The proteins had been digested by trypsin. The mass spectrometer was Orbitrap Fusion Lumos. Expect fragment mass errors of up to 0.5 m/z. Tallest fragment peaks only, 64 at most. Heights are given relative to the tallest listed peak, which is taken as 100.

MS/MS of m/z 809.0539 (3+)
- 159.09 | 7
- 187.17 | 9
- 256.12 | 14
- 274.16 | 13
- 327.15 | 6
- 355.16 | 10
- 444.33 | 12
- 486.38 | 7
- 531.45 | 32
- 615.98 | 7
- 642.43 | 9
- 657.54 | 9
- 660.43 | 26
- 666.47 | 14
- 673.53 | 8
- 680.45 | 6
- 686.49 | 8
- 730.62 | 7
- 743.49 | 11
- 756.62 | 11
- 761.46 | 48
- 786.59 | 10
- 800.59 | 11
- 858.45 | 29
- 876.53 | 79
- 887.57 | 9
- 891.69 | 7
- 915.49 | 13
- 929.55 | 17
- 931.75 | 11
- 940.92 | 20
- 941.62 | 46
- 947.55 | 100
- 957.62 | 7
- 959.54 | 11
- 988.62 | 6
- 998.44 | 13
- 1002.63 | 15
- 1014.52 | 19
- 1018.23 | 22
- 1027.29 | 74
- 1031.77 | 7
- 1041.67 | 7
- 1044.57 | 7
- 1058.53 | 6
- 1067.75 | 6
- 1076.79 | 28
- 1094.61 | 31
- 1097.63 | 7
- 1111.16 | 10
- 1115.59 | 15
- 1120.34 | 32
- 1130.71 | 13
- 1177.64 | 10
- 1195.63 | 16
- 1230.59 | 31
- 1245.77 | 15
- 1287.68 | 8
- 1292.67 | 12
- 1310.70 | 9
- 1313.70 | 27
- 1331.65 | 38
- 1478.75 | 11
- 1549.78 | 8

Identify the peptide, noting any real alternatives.
1) DASVGDVRDVTDTFADTESGVIR (prob. 0.99)

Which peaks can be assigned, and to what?
- 159.09: a2
- 187.17: b2
- 256.12: b3-H2O
- 274.16: b3
- 355.16: b4-H2O
- 444.33: y4
- 531.45: y5
- 615.98: b12++
- 642.43: y6-H2O
- 657.54: b13-H2O++
- 660.43: y6
- 666.47: b13++
- 743.49: y7-H2O
- 761.46: y7
- 800.59: b8
- 858.45: y8-H2O
- 876.53: y8
- 891.69: y16++
- 915.49: b9
- 929.55: y9-H2O
- 940.92: y17++
- 947.55: y9
- 998.44: y18++
- 1014.52: b10
- 1018.23: y19-H2O++
- 1027.29: y19++
- 1067.75: y20-H2O++
- 1076.79: y20++
- 1094.61: y10
- 1097.63: b11-H2O
- 1111.16: y21-H2O++
- 1115.59: b11
- 1120.34: y21++
- 1177.64: y11-H2O
- 1195.63: y11
- 1230.59: b12
- 1292.67: y12-H2O
- 1310.70: y12
- 1313.70: b13-H2O
- 1331.65: b13
- 1478.75: b14
- 1549.78: b15

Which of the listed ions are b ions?
b2, b3, b8, b9, b10, b11, b12, b13, b14 and b15.